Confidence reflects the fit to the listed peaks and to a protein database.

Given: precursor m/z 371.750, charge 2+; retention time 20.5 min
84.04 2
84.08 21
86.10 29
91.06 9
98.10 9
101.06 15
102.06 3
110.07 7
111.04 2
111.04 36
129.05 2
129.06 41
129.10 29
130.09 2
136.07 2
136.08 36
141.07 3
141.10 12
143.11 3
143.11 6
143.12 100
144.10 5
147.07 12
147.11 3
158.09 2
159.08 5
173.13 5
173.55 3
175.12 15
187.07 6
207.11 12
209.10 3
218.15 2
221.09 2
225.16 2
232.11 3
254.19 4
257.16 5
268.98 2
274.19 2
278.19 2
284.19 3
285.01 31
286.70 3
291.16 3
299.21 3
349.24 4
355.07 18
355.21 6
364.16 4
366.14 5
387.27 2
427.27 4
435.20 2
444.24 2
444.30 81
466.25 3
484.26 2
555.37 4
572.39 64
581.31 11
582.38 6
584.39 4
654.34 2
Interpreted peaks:
* 84.08 = imm(K-NH3)
* 86.10 = imm(L/I)
* 143.12 = a2
* 158.09 = y1-NH3
* 175.12 = y1
* 257.16 = y2-NH3
* 274.19 = y2
* 278.19 = y5-NH3++
* 286.70 = y5++
* 299.21 = b3
* 387.27 = y3
* 427.27 = y4-NH3
* 444.30 = y4
* 555.37 = y5-NH3
* 572.39 = y5
Leading candidate: GIKGIVR
Certainty: 0.99
Modifications: none
Molecular formula: C33H63N11O8
Calculated mass: 741.4861 Da
Protein: Inactive carboxypeptidase-like protein X2 (Cpxm2, Q9D2L5)
Residues: 651-657
Neutral mass: 741.485 Da
Residues whose order the peaks leave open: G1-I2

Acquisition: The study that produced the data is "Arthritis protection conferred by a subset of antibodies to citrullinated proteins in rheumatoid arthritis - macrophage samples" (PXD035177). Sampled organism(s): Mus musculus. The sample: material: macrophage protein extract; treatment: LPS stimulation overnight; dose: 500 ng/ml LPS; extract: immunoprecipitation with biotinylated monoclonal antibody. Peptides were generated by digestion with trypsin. MS instrument: Orbitrap Fusion Lumos | fragmentation: HCD.